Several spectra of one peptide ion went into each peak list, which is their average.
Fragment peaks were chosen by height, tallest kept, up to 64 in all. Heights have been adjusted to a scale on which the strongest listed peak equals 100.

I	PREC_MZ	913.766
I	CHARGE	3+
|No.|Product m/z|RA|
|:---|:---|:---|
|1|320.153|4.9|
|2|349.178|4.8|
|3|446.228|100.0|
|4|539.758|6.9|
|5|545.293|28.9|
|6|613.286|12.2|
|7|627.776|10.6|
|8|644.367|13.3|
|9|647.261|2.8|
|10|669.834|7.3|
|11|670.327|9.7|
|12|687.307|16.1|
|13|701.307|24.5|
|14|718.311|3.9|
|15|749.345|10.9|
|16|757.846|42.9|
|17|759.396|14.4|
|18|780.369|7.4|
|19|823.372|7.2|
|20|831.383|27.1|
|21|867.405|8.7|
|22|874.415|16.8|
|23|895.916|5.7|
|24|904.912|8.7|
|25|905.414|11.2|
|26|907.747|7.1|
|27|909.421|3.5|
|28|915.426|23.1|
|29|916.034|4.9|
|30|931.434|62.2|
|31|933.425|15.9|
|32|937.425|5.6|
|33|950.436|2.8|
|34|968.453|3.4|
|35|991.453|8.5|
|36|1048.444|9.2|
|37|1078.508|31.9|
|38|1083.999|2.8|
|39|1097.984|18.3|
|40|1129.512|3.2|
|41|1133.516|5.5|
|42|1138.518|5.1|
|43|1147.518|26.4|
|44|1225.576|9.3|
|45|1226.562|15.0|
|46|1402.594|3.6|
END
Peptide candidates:
1. NVVGHC(+57.02)LSTN(+0.98)GGGFLFFGDDVVPSSR: 99%
Chemical formula: C120H179N33O39S; Monoisotopic mass: 2738.2759 Da; Explained intensity: 84%; Cleavages seen: 14 of 25; Stretches of unproven order: N1-L7, N10-G13, S24-R26
Ion assignments: 349.178 is y3; 446.228 is y4; 539.758 is y10^2+; 545.293 is y5; 613.286 is y11^2+; 627.776 is b13^2+; 644.367 is y6; 669.834 is y12^2+; 670.327 is y12^2+ isotope; 701.307 is b14^2+; 749.345 is b15-NH3^2+; 757.846 is b15^2+; 759.396 is y7; 780.369 is b7; 831.383 is b16^2+; 867.405 is b8; 874.415 is y8; 895.916 is b17-H2O^2+; 904.912 is b17^2+; 905.414 is b17^2+ isotope; 907.747 is p-H2O^3+; 931.434 is y9; 933.425 is b18^2+; 950.436 is b9-H2O; 968.453 is b9; 1048.444 is b20^2+; 1078.508 is y10; 1097.984 is b21^2+; 1138.518 is b22-H2O^2+; 1147.518 is b22^2+; 1225.576 is y11

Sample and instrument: The sample was obtained from Zea mays. The peptide ions were fragmented by CID.